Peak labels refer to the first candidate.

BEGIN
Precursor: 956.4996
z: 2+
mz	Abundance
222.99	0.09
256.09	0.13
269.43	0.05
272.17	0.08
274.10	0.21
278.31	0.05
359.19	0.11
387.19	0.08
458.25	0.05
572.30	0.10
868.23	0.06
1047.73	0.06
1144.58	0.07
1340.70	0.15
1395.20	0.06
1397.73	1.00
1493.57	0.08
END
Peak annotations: 1397.73 -> y(13)+; 274.10 -> b(3)+; 1340.70 -> y(12)+; 256.09 -> b(3)-H2O+; 359.19 -> a(4)+; 572.30 -> b(6)+; 387.19 -> b(4)+; 272.17 -> y(2)+; 1144.58 -> y(10)+; 458.25 -> y(3)+
Top candidate: GTDIKGPVASEAAEKWPR
ID confidence: 90%
Mods: none
Monoisotopic mass: 1910.9850 Da
Mass error: -0.2 ppm
Backbone bonds with an ion: 7 of 17
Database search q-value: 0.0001
From protein: Large ribosomal subunit protein uL14 (rpl14p, A0A060HD91)
Position in protein: 120-137
Taxon: Nitrososphaera viennensis
Stretches of unproven order: G1-D3, P7-V8, A9-K15, P17-R18

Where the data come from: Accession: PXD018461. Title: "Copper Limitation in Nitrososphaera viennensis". Organism: Nitrososphaera viennensis EN76. Experimental condition: strain: EN76; material: cells; treatment: copper limitation (TETA chelator); time: 13 days; extract: TRIzol protein extract. Proteolytic enzyme: trypsin. Spectra were acquired on Q Exactive Plus. Fragment peaks have been charge-reduced to 1+ wherever their charge could be determined.